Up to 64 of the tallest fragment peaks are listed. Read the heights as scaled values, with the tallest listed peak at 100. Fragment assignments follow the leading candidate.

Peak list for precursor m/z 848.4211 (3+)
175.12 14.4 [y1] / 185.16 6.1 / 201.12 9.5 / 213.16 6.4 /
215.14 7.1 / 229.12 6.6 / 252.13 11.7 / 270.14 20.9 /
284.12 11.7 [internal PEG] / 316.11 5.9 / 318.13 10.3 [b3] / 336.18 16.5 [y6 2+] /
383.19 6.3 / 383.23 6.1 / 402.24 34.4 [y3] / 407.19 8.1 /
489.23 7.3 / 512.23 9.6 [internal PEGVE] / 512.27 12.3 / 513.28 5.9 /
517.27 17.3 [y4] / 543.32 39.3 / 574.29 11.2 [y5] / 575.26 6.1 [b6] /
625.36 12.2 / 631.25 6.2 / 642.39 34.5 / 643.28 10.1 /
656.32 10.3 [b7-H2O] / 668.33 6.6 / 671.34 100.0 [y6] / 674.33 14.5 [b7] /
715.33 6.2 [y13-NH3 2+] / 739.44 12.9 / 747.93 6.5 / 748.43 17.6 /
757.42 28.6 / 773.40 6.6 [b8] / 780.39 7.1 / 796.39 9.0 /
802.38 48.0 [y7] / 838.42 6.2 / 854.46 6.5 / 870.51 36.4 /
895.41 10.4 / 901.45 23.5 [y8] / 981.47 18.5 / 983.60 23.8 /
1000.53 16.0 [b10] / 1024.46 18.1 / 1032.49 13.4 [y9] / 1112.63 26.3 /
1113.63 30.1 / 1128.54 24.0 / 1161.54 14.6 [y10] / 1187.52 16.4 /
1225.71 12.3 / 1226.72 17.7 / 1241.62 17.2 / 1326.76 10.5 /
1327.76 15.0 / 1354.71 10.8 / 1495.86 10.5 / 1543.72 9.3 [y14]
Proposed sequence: TTDVTGVVNLPEGVEMVMPGDNIR
Confidence: almost certain, 99%
PTMs: none | Elemental formula: C107H179N29O38S2 | Precursor mass error: +0.3 ppm | Explained intensity: 39% | Cleavages seen: 14 of 23

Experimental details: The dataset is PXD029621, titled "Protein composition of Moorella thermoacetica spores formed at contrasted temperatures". The material is from Moorella thermoacetica ATCC 39073. Experimental condition: strain: ATCC 39073; material: spores; treatment: sporulation at 55 °C; medium: meat liver agar; extract: total spore protein extract. The peptides come from proteins digested with trypsin. Instrument and fragmentation method: Exactive Plus, HCD.